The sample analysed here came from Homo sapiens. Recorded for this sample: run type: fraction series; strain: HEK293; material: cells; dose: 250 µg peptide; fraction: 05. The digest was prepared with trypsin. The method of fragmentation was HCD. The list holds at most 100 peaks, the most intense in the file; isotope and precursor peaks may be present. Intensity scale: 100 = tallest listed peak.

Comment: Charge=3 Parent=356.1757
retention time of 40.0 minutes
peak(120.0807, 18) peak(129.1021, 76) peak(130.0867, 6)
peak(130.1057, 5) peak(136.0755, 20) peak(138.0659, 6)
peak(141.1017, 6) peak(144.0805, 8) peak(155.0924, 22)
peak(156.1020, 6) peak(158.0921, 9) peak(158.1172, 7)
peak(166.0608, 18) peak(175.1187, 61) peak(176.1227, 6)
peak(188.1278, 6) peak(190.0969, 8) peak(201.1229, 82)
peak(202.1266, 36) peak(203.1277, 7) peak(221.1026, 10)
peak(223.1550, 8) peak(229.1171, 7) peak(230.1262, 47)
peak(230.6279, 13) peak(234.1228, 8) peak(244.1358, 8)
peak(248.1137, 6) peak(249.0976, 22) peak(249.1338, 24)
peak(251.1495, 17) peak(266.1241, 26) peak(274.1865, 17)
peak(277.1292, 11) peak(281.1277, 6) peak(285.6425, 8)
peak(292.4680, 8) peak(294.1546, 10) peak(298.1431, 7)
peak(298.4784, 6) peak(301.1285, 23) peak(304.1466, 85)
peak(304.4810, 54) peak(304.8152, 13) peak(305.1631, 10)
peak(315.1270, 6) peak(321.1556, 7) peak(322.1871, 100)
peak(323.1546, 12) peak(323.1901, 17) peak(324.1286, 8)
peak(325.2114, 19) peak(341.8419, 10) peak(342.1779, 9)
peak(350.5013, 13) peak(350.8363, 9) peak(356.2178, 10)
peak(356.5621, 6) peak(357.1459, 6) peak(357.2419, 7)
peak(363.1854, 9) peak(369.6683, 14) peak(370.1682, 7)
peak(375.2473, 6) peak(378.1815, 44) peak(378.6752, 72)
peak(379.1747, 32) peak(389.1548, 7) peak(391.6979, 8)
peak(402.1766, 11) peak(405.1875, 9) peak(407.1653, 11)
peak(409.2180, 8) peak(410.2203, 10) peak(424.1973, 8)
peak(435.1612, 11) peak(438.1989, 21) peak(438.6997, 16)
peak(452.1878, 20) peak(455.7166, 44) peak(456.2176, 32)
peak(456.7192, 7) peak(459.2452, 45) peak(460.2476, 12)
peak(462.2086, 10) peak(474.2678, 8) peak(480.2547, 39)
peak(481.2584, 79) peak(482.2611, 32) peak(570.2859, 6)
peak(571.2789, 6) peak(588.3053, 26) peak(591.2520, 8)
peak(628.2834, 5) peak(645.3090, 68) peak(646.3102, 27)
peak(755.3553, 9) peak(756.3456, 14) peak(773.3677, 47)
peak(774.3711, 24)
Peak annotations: 175.12 (y1 +R), 322.19 (y2 +F), 459.25 (y3 +H), 230.13 (y3^2+), 645.31 (y5 +GE), 323.15 (y5^2+), 773.37 (y6 +Q), 455.72 (y7^2+ +H), 304.15 (y7^3+), 294.15 (b2 +(+43.01)-IH), 158.09 (y1-NH3), 305.16 (y2-NH3), 285.64 (y4-H2O^2+), 628.28 (y5-NH3), 755.36 (y6-H2O), 756.35 (y6-NH3), 378.18 (y6-H2O^2+), 378.68 (y6-NH3^2+), 405.19 (b3-NH3), 462.21 (b4-NH3), 591.25 (b5-NH3), 129.10 (a1), 350.50 (precursor-NH3^3+), 266.12 (int. HQ), 315.13 (int. QGE), 324.13 (int. GEH), 452.19 (int. HQGE), 120.08 (imm(F)), 130.11 (a1 isotope), 176.12 (y1 isotope), 230.63 (y3^2+ isotope), 304.48 (y7^3+ isotope), 304.82 (y7^3+ 2nd isotope), 323.19 (y2 isotope), 350.84 (precursor-NH3^3+ isotope), 379.17 (y6-NH3^2+ isotope), 456.22 (y7^2+ isotope), 456.72 (y7^2+ 2nd isotope), 460.25 (y3 isotope), 646.31 (y5 isotope), 774.37 (y6 isotope)
Peptide call: (+43.01)-IHQGEHFR (99%)
Modified residues: carbamylation on the N-terminus; Precursor mass error: -4.8 ppm; Share of listed intensity explained: 57%; Source protein: Ubiquitin carboxyl-terminal hydrolase 7 (USP7, Q93009); Residues: 1011-1018; Species: Homo sapiens; Measured neutral mass: 1065.505 Da; Residues the ladder does not order: G4-E5